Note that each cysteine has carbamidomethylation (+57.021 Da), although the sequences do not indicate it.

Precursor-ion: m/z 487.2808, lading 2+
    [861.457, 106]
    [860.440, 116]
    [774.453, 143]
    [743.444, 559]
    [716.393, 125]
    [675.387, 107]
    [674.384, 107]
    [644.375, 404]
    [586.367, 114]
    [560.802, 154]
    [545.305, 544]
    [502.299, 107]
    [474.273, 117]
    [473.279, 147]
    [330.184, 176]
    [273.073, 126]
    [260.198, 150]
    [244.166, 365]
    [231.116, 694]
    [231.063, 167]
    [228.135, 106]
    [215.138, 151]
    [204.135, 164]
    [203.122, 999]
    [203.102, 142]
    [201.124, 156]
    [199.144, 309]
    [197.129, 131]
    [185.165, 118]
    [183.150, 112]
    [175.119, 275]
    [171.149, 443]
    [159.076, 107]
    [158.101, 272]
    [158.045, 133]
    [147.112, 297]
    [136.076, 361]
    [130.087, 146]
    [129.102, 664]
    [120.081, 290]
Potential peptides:
#1 MVVVGAGGVGK (0.99)
Mods: none
Formula: C42H76N12O12S
Calculated mass: 972.5426 Da
Mass error: +4.5 ppm
Explained intensity: 56%
Bond coverage: 5 of 10
Residues the ladder does not order: M1-V2, G5-V9
Assignments: y1 = 147.112 | y2 = 204.135 | y7 = 545.305 | y8 = 644.375 | y9 = 743.444 | b2 = 231.116 | b3 = 330.184 | y1-H2O = 129.102 | y1-NH3 = 130.087 | a2 = 203.122 | int(VV-CO) = 171.149 | int(VV) = 199.144 | int(VGA) = 228.135

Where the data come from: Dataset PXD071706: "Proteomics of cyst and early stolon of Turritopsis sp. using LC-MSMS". Sample details: organism: Turritopsis sp; material: cyst; treatment: mechanical injury. Enzyme: trypsin. The measurements used LTQ Orbitrap as the mass spectrometer and HCD for fragmentation.